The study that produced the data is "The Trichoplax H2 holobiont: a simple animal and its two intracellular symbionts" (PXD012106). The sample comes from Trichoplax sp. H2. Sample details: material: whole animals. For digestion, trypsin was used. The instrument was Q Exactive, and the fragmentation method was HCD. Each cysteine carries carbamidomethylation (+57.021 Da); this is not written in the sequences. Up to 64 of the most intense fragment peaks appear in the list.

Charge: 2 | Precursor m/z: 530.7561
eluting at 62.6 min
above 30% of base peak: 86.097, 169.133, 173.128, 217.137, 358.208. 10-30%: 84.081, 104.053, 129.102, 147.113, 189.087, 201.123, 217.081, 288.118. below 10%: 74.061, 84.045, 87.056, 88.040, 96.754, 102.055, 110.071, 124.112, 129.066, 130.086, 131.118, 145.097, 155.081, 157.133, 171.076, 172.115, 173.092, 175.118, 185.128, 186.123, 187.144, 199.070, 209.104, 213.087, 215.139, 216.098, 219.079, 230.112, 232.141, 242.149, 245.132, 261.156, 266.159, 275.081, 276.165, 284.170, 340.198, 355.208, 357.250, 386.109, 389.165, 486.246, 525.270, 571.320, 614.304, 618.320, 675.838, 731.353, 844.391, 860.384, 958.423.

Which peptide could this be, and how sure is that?
SLECNVPGGK (confidence 99%)

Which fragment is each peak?
Imm-E-H2O at 84.045; Imm-K-NH3 at 84.081; Imm-L/I at 86.097; Imm-N at 87.056; Imm-E at 102.055; y1-H2O at 129.102; y1-NH3 at 130.086; y1 at 147.113; internal PG at 155.081; a2 at 173.128; y2-H2O at 186.123; b2 at 201.123; y3 at 261.156; internal CN at 275.081; y4-H2O at 340.198; y4 at 358.208; y6 at 571.320; y7 at 731.353

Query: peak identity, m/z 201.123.
That's b2 at m/z 201.123, in other words the first 2 residues (SL), charge 1+.

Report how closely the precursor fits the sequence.
That is an error of -4.0 ppm, since the calculated m/z is 530.7582.